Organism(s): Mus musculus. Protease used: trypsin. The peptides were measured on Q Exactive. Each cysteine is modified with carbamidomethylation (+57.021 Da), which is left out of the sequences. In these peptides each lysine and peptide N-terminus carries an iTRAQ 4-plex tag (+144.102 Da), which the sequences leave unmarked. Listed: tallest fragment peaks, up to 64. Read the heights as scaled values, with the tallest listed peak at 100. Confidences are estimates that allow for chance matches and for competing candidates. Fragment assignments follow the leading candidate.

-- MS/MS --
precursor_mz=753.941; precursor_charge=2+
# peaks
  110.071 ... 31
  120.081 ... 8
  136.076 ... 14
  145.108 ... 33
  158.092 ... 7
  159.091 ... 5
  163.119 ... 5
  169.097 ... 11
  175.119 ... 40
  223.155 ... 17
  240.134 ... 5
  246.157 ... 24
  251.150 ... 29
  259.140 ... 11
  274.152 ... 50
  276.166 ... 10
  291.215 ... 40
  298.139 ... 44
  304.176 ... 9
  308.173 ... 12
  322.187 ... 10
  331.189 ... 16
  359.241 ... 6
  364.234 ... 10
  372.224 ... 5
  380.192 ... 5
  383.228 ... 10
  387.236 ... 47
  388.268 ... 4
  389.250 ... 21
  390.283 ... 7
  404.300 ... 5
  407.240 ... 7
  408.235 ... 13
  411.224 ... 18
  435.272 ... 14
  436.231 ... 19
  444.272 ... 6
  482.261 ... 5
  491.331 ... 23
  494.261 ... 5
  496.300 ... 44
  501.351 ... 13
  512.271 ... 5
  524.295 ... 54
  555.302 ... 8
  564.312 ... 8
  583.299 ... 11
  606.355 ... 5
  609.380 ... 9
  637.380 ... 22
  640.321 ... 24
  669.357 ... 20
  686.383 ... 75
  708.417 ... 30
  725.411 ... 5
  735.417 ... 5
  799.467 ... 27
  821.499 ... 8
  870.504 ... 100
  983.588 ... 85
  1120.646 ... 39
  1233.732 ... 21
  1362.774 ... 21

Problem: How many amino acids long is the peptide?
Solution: Its length is 12 residues.

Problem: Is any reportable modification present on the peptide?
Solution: No modifications to list.

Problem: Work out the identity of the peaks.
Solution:
* 110.071 = imm H
* 145.108 = intact tag
* 158.092 = y1-NH3
* 169.097 = internal-PA
* 175.119 = y1
* 223.155 = internal-LH-CO
* 246.157 = a1
* 251.150 = internal-LH
* 259.140 = y2-NH3
* 274.152 = b1
* 276.166 = y2
* 298.139 = internal-PAE
* 322.187 = internal-HLA
* 359.241 = a2
* 364.234 = internal-LHL
* 372.224 = y3-NH3
* 387.236 = b2
* 389.250 = y3
* 411.224 = internal-IPAE
* 435.272 = internal-LHLA
* 496.300 = a3
* 512.271 = internal-PAEIT
* 524.295 = b3
* 609.380 = a4
* 637.380 = b4
* 669.357 = y6-NH3
* 686.383 = y6
* 708.417 = b5
* 799.467 = y7
* 821.499 = b6
* 870.504 = y8
* 983.588 = y9
* 1120.646 = y10
* 1233.732 = y11

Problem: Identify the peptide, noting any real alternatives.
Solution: ELHLAIPAEITR
Conf.: 0.99
Other candidates: none in contention

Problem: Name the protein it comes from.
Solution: Izumo sperm-egg fusion protein 4 (Izumo4, D3Z690), residues 72 to 83.

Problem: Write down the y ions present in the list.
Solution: y1, y2, y3, y6, y7, y8, y9, y10 and y11.